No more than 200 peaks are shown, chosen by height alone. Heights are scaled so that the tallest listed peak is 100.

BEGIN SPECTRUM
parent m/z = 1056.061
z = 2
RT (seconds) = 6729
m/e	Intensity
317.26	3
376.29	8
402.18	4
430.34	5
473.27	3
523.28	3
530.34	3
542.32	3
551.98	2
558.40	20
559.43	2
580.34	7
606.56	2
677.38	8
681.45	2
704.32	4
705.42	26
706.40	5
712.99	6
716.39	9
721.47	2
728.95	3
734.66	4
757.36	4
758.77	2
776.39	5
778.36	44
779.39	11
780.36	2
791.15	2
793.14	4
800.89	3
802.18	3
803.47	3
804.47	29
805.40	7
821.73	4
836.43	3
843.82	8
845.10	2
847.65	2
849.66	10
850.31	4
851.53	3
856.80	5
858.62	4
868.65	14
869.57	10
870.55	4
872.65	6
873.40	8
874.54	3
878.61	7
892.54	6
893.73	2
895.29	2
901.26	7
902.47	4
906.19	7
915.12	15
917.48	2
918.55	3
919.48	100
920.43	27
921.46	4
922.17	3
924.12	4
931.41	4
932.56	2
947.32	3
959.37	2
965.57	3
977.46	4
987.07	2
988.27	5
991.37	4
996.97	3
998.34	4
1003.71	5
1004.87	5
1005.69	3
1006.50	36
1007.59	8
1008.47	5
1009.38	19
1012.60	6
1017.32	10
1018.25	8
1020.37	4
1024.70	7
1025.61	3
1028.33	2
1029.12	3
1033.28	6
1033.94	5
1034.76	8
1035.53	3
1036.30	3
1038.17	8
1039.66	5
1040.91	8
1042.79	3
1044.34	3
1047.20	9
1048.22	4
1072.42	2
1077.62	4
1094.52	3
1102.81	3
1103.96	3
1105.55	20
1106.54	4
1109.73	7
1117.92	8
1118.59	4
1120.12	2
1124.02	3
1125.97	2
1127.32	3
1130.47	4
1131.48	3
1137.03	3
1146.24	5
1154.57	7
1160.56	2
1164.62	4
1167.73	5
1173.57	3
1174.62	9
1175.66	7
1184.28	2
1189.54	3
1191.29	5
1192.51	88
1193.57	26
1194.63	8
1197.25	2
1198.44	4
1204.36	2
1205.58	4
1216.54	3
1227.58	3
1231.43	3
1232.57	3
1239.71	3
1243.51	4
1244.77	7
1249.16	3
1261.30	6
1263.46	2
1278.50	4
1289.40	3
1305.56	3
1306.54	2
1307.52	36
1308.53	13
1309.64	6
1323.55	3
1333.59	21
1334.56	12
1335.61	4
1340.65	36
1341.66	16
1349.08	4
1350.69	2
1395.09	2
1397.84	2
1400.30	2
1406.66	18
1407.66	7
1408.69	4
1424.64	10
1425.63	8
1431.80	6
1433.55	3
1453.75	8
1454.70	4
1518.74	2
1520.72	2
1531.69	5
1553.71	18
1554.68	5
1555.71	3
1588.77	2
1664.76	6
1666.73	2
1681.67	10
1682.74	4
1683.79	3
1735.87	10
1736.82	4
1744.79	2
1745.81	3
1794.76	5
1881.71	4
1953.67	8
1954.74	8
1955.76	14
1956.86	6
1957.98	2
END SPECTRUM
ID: [TMT6plex]-SIQFVDWC[Nethylmaleimide]PTGFK[TMT6plex] [confident]
Mods: a TMT 6/10/11-plex tag on the N-terminus, N-ethylmaleimide on C8 and a TMT 6/10/11-plex tag on K13; Formula: C94[13C]8H149N19[15N]2O25S; Matched intensity: 48%; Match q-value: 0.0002; Residues the ladder does not order: none
Ions assigned: 317.26 is b1, 376.29 is y1, 430.34 is b2, 523.28 is y2, 530.34 is a3, 558.40 is b3, 559.43 is b3 iso1, 580.34 is y3, 677.38 is a4, 681.45 is y4, 705.42 is b4, 706.40 is b4 iso1, 778.36 is y5, 779.39 is y5 iso1, 804.47 is b5, 805.40 is b5 iso1, 919.48 is b6, 920.43 is b6 iso1, 1006.50 is y6, 1007.59 is y6 iso1, 1047.20 is parent-18^2+, 1105.55 is b7, 1106.54 is b7 iso1, 1174.62 is y7-18, 1175.66 is y7-18 iso1, 1192.51 is y7, 1193.57 is y7 iso1, 1307.52 is y8, 1308.53 is y8 iso1, 1333.59 is b8, 1334.56 is b8 iso1, 1406.66 is y9, 1407.66 is y9 iso1, 1531.69 is b10, 1553.71 is y10, 1554.68 is y10 iso1, 1588.77 is b11, 1664.76 is y11-17, 1681.67 is y11, 1682.74 is y11 iso1, 1735.87 is b12, 1736.82 is b12 iso1

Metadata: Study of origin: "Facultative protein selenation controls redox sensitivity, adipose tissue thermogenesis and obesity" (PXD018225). organism=Mus musculus. Enzyme used for proteolysis: trypsin. For these measurements the instrument was LTQ Orbitrap Velos and fragmentation was done by CID. The fragment scans are low resolution (about ±0.5 m/z).